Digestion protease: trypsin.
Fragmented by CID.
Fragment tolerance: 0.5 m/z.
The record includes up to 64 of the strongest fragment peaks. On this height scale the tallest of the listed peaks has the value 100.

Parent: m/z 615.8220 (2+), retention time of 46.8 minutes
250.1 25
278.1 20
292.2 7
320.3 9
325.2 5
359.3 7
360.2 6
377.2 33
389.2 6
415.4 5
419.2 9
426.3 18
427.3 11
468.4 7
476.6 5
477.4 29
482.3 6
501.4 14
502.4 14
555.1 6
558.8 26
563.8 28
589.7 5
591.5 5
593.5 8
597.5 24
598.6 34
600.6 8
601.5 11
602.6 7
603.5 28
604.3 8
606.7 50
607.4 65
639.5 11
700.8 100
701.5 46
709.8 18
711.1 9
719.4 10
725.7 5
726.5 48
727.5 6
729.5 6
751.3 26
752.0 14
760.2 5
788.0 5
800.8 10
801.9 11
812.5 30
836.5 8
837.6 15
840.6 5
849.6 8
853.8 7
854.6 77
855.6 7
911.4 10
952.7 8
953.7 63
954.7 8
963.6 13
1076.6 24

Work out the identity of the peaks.
854.6,y(7)
953.7,y(8)
606.7,parent-H2O++
726.5,y(6)
377.2,b(3)
477.4,a(4) or y(8)++
1076.6,b(9)
278.1,b(2)
837.6,y(7)-NH3
502.4,y(4)
963.6,b(8)
639.5,y(5)
320.3,y(5)++
836.5,y(7)-H2O
954.7,y(8) isotope
855.6,y(7) isotope
468.4,y(8)-H2O++
359.3,b(3)-H2O
729.5,b(6)
727.5,y(6) isotope
482.3,b(8)++
415.4,y(3)

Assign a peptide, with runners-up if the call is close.
NYVQSHSFIK[+8.0142] [high]

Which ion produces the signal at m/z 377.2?
The annotation at m/z 377.2 is b(3), which stands for the first 3 residues (NYV), charge 1+.

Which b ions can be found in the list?
b2, b3, b6, b8 and b9.

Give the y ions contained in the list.
y3, y4, y5, y6, y7 and y8.